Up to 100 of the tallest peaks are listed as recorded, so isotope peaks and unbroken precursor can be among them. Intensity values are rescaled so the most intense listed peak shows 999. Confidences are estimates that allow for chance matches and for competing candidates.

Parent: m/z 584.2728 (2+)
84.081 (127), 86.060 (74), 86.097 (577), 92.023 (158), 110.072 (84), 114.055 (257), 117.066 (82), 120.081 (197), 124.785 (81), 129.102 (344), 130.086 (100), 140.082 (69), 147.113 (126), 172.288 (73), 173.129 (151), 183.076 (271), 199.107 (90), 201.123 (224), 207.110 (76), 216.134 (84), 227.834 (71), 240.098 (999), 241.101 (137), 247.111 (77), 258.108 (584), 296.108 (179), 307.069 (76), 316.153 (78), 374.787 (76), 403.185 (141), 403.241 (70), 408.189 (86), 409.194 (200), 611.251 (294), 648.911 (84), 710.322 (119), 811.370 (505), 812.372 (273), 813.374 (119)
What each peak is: y1 at 147.11; y2 at 296.11; y3 at 409.19; y5 at 611.25; y6 at 710.32; y7 at 811.37; b1 at 114.06; b3 at 258.11; y1-H2O at 129.10; y1-NH3 at 130.09; b2-H2O at 183.08; b3-H2O at 240.10; a1 at 86.06; internal VT-CO at 173.13; internal VT at 201.12; internal SDI at 316.15; internal TVSD at 403.19; immonium K-NH3 at 84.08; immonium L/I at 86.10; b3-H2O 13C at 241.10; y7 13C at 812.37; y7 13C2 at 813.37
Best hit: (+42.01)-ASGVTVSDIC(+45.99)K
Est. probability: 99%
Other possibilities: n/a
PTMs: acetylation on the N-terminus and methylthio (MMTS) blocking on C10
Calculated monoisotopic mass: 1166.5311 Da
Precursor error: -0.1 ppm
Matched intensity: 79%
Observed mass: 1166.531 Da
Order taken from the database: S2-G3, S7-D8

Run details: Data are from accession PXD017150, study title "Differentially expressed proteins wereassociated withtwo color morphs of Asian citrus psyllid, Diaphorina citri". Biological source: Diaphorina citri. Peptides were produced with trypsin as the protease. Mass spectrometer: Q Exactive.